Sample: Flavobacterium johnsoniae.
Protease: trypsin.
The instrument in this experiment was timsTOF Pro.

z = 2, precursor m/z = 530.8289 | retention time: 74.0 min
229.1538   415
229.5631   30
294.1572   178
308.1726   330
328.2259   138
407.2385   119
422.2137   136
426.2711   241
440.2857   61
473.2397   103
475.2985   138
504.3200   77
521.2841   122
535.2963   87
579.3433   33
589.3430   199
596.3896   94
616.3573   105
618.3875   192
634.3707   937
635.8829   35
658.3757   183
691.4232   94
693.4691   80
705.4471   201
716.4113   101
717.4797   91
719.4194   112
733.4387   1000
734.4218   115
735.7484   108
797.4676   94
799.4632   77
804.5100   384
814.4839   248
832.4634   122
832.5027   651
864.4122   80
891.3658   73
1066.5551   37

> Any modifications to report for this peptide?
No, none to report.

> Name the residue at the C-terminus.
That is leucine or isoleucine (L/I).

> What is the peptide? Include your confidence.
VGHINLVVPI (confident)

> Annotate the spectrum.
229.1538  y2
294.1572  b3
308.1726  int(GHI)
328.2259  y3
407.2385  b4
422.2137  int(GHIN)
426.2711  int(NLVV)
440.2857  int(INLV)
521.2841  b5
616.3573  b6-H2O
634.3707  b6
705.4471  a7
716.4113  b7-NH3
733.4387  b7
804.5100  a8
814.4839  b8-H2O
832.5027  b8